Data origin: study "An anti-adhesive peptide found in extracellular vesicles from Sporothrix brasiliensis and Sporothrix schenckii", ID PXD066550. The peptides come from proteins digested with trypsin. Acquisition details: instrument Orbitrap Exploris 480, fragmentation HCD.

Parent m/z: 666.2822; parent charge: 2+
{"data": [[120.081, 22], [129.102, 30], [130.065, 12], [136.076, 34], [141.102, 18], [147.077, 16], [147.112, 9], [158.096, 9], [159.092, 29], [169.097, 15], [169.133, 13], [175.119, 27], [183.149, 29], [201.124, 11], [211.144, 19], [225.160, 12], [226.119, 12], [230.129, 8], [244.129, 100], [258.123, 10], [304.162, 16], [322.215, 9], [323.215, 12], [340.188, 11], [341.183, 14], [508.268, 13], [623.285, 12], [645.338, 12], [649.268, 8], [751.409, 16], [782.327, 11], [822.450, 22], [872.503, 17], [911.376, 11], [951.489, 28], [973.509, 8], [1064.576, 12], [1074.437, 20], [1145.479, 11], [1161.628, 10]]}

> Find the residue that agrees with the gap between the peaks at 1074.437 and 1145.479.
The difference is 71.042, which corresponds to alanine (A), residue mass 71.037.

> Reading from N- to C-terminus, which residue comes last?
Arginine, symbol R.

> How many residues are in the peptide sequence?
The peptide is 10 residues long.

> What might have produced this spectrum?
WAYETFDDER (firm)

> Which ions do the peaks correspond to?
120.081 (immonium F) | 136.076 (immonium Y) | 159.092 (immonium W) | 175.119 (y1) | 230.129 (a2) | 258.123 (b2) | 304.162 (y2) | 782.327 (y6) | 911.376 (y7) | 1074.437 (y8) | 1145.479 (y9)